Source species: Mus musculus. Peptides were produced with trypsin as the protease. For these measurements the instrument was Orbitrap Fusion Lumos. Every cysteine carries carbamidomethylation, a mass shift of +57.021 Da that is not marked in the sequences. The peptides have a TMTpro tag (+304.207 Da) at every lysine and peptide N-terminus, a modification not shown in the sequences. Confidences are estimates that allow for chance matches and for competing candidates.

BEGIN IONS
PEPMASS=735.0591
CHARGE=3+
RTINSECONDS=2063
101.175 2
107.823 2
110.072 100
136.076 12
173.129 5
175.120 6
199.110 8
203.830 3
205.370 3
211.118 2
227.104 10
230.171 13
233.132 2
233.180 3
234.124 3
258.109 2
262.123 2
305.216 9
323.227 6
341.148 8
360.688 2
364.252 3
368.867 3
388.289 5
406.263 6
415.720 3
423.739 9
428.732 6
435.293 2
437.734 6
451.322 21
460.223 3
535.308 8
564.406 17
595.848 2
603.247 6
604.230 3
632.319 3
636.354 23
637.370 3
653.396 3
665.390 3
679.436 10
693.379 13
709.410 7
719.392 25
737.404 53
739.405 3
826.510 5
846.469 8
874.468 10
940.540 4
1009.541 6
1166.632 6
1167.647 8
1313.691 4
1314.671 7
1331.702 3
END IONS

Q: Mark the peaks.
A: y1+ +K = 451.32; y2+ +L = 564.41; y3+ +D = 679.44; y4+ +F = 826.51; y5+ +N = 940.54; y7+ +PE = 1166.63; b1+ +T = 406.26; b2+ +E = 535.31; b3+ +T = 636.35; b4+ +T = 737.40; b5+ +H = 874.47; b5++ = 437.73; b8++ +YPE = 632.32; b4-H2O+ = 719.39; b5-H2O++ = 428.73; a4+ = 709.41; a5+ = 846.47; internal PE-CO = 199.11; internal PE = 227.10; internal PEN = 341.15; internal PENFD = 603.25; immonium H = 110.07; immonium Y = 136.08; cleaved tag = 305.22

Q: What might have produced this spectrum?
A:
#1 TETTHYPENFDLK, 99%

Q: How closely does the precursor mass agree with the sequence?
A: The mass error is +4.6 ppm, as the calculated m/z is 735.0557.